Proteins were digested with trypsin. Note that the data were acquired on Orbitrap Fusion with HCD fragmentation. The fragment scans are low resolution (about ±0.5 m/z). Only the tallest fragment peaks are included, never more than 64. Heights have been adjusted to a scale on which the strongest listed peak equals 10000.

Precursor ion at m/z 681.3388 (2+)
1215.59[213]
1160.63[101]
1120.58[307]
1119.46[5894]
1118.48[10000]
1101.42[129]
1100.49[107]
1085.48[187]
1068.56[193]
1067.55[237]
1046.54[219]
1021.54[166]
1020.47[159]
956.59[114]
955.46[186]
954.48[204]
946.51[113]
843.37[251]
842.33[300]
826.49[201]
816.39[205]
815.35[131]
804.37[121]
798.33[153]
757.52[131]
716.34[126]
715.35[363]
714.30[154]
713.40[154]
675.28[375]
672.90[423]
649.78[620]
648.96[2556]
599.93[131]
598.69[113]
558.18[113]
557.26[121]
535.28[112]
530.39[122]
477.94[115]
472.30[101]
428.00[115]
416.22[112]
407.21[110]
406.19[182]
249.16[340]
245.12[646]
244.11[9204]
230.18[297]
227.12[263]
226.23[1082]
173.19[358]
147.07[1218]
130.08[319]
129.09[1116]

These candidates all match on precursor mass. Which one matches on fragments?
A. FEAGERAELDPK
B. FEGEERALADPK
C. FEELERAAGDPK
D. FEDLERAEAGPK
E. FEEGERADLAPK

FEELERAAGDPK, listed as C.

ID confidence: firm, 99%
Marked peaks:
- b10, 1118.48
- y2, 244.11
- b10 13C, 1119.46
- y1, 147.07
- y1-H2O, 129.09
- y2-H2O, 226.23
- a2, 249.16
- y10-H2O, 1067.55
- b11, 1215.59
- y8-NH3, 826.49
- b6, 804.37
- y4, 416.22